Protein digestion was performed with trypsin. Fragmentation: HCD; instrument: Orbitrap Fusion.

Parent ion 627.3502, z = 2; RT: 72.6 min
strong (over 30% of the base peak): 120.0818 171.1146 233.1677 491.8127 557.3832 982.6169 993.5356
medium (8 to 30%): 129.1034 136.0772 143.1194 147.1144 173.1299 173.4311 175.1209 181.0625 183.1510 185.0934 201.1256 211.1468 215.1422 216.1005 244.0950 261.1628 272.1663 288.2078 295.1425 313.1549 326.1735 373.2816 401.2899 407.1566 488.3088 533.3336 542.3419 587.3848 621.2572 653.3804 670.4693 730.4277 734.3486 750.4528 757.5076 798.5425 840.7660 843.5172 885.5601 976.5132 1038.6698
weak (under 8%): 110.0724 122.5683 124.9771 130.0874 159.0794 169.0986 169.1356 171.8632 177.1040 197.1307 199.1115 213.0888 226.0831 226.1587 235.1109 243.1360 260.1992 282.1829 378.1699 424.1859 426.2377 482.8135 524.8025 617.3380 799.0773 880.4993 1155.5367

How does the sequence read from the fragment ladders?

The uncharged mass of the precursor at m/z 627.3502 (2+) is 1252.686 Da.

y ladder, starting at 19.018 for water plus a proton, read from the C-terminus:
y1 147.1144: +128.0966 = K
y2 260.1992: +113.0848 = L/I
y3 373.2816: +113.0824 = L/I
y4 488.3088: +115.0272 = D
y5 587.3848: +99.0760 = V
y6 750.4528: +163.0680 = Y
y8 993.5356: +243.0828 = possibly D + Q, or E + N, or G + W
Subtracting the last y ion from MH+: 260.16 = possibly F + L/I

Reading, N- to C-terminus: <260.16><243.0828>YVDLLK (unresolved stretches are given as masses). Each L may be isoleucine.

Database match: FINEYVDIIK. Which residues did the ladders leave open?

260.16 Da is FI, whose residues add up to 260.152.
243.0828 Da is NE, whose residues add up to 243.086.
Its calculated mass is 1252.670 Da, and the precursor gives 1252.686.

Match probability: 0.99
Peak labels:
147.1144  y1
260.1992  y2
373.2816  y3
488.3088  y4
587.3848  y5
750.4528  y6
993.5356  y8
261.1628  b2
129.1034  y1-H2O
130.0874  y1-NH3
976.5132  y8-NH3
233.1677  a2
378.1699  internal YVD
120.0818  imm. F
136.0772  imm. Y